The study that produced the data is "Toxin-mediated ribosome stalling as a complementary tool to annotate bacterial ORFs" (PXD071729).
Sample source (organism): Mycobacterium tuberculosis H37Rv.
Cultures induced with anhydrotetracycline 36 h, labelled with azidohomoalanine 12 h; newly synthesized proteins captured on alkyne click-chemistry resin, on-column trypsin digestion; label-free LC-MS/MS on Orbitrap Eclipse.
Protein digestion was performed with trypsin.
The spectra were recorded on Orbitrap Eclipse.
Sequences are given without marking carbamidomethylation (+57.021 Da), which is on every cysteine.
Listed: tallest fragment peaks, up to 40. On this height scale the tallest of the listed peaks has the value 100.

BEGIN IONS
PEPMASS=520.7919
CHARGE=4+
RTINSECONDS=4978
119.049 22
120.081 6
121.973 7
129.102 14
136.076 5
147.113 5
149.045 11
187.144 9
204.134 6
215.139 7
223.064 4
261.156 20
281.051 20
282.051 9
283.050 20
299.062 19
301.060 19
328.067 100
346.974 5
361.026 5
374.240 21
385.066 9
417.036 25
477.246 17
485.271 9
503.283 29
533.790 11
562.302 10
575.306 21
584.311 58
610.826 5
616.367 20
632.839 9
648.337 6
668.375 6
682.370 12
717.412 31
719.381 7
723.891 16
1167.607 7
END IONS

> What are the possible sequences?
KVYEGAAPHLTPVTLELGGK (very high)

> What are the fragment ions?
147.113 (y1) | 204.134 (y2) | 261.156 (y3) | 374.240 (y4) | 503.283 (y5) | 616.367 (y6) | 717.412 (y7) | 648.337 (b6) | 477.246 (b9++) | 533.790 (b10++) | 1167.607 (b11) | 584.311 (b11++) | 632.839 (b12++) | 682.370 (b13++) | 129.102 (y1-H2O) | 485.271 (y5-H2O) | 575.306 (b11-H2O++) | 723.891 (b14-H2O++) | 187.144 (int LT-CO) | 215.139 (int LT) | 136.076 (imm Y)

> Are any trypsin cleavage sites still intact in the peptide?
1 altogether: after K1.

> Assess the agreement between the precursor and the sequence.
Calculated m/z: 520.7914; error: +1.0 ppm.

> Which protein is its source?
Aldehyde dehydrogenase (Rv0147, P96824), residues 239 to 258.